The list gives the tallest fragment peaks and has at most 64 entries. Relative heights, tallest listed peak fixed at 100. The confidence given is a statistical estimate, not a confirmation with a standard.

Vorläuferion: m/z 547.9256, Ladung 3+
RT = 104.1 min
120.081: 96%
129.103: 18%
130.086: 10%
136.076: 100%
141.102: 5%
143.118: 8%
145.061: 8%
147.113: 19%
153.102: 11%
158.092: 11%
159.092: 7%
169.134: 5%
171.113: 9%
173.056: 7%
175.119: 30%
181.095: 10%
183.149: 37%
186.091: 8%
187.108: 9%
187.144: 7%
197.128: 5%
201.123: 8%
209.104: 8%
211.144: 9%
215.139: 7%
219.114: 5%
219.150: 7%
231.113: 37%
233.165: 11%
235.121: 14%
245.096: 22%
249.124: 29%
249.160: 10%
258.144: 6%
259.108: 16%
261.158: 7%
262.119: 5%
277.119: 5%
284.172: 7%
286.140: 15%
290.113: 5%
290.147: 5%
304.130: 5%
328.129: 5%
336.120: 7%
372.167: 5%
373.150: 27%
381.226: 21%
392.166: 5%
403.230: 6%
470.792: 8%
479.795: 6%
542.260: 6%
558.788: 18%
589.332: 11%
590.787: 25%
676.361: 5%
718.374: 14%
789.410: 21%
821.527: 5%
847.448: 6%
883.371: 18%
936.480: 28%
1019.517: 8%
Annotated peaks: 120.081 -> immonium F, 158.092 -> y1-NH3, 175.119 -> y1, 249.124 -> a2, 259.108 -> b2-H2O, 277.119 -> b2, 290.147 -> y2, 373.150 -> b3-H2O, 392.166 -> int. PM[+15.9949]F, 403.230 -> y3, 542.260 -> y8(2+), 558.788 -> y9-CH4SO(2+), 589.332 -> y4, 590.787 -> y9(2+), 718.374 -> y5, 789.410 -> y6, 936.480 -> y7, 1019.517 -> y8-CH4SO
First choice: EFNAPM[+15.9949]FAEK[+58.0055]IDR
Probability correct: 0.75
Precursor neutral mass: 1640.755 Da

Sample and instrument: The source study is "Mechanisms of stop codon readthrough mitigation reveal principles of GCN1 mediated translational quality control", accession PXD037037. The study's record names Caenorhabditis elegans and Homo sapiens. Proteolysis: trypsin. Fragment spectra were generated by HCD and measured on Q Exactive HF.